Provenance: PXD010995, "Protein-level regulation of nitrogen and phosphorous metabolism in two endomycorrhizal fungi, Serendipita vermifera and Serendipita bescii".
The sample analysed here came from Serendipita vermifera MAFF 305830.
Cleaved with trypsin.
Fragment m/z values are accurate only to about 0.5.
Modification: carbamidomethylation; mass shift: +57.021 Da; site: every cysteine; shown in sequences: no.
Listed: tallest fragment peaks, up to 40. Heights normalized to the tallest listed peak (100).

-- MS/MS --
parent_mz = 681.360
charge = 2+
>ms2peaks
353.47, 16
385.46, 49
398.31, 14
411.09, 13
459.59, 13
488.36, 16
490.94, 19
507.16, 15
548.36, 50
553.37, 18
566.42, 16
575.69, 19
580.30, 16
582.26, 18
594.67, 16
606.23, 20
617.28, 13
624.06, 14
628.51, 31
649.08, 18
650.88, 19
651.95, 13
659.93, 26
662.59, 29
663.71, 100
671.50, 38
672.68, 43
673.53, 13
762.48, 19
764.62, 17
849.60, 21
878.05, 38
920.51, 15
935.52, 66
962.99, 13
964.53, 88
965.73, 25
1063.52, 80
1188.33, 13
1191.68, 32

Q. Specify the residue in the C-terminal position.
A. Arginine, i.e. R.

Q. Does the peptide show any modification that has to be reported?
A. No modification to report.

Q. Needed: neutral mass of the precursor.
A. Take the m/z, subtract 1.00728, multiply what remains by 2, and you get 1360.705 Da.

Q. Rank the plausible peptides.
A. AVGAVDSVDYPIR
ID confidence: 0.99

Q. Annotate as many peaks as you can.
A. 385.46 (y3); 398.31 (b5); 548.36 (y4); 582.26 (b7-H2O); 672.68 (precursor-H2O++); 762.48 (y6); 849.60 (y7); 964.53 (y8); 1063.52 (y9); 1191.68 (y11)

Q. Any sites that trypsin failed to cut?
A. No, none.

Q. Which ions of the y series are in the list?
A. y3, y4, y6, y7, y8, y9 and y11.

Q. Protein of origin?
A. Uncharacterized protein (M408DRAFT_244197, A0A0C3AHP5), residues 49 to 61.